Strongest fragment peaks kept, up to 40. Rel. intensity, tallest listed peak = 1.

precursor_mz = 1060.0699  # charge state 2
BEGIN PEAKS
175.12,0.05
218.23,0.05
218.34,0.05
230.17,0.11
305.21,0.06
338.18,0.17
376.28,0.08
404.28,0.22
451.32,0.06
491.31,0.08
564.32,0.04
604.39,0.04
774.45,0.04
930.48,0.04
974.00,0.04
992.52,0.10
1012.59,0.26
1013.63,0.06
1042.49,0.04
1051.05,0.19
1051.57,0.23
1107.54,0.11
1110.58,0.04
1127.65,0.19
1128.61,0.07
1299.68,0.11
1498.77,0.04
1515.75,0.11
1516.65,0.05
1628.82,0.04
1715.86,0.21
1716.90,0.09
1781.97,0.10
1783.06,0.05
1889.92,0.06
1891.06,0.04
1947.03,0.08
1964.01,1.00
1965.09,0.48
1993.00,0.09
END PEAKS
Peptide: [TMTpro]-VSISEGDDK[TMTpro]IEYR
Confidence in the match: 0.99
Molecular formula: C80[13C]14H153N19[15N]4O31
Mass error: -9.5 ppm
Cleavages seen: 8 of 12
Order not shown by the fragments: S4-E5, G6-D7, K9-E11
Annotation:
BEGIN PEAKS
175.12,0.05 (y1)
218.23,0.05 (unassigned)
218.34,0.05 (unassigned)
230.17,0.11 (unassigned)
305.21,0.06 (cleaved tag)
338.18,0.17 (y2)
376.28,0.08 (a1)
404.28,0.22 (b1)
451.32,0.06 (unassigned)
491.31,0.08 (b2)
564.32,0.04 (y6^2)
604.39,0.04 (b3)
774.45,0.04 (unassigned)
930.48,0.04 (unassigned)
974.00,0.04 (unassigned)
992.52,0.10 (b7)
1012.59,0.26 (y5)
1013.63,0.06 (unassigned)
1042.49,0.04 (unassigned)
1051.05,0.19 (prec-18^2)
1051.57,0.23 (prec-17^2)
1107.54,0.11 (b8)
1110.58,0.04 (y6-17)
1127.65,0.19 (y6)
1128.61,0.07 (unassigned)
1299.68,0.11 (y8)
1498.77,0.04 (unassigned)
1515.75,0.11 (y10)
1516.65,0.05 (unassigned)
1628.82,0.04 (y11)
1715.86,0.21 (y12)
1716.90,0.09 (unassigned)
1781.97,0.10 (b11)
1783.06,0.05 (unassigned)
1889.92,0.06 (unassigned)
1891.06,0.04 (unassigned)
1947.03,0.08 (unassigned)
1964.01,1.00 (unassigned)
1965.09,0.48 (unassigned)
1993.00,0.09 (unassigned)
END PEAKS

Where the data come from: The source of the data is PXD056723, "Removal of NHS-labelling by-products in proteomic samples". The study covers Homo sapiens and Bos taurus. Experimental condition: strain: Expi293; material: cell line tryptic peptides; treatment: Tris quench. Digestion of the proteins employed trypsin. Precursors were fragmented using HCD; instrument: Orbitrap Ascend.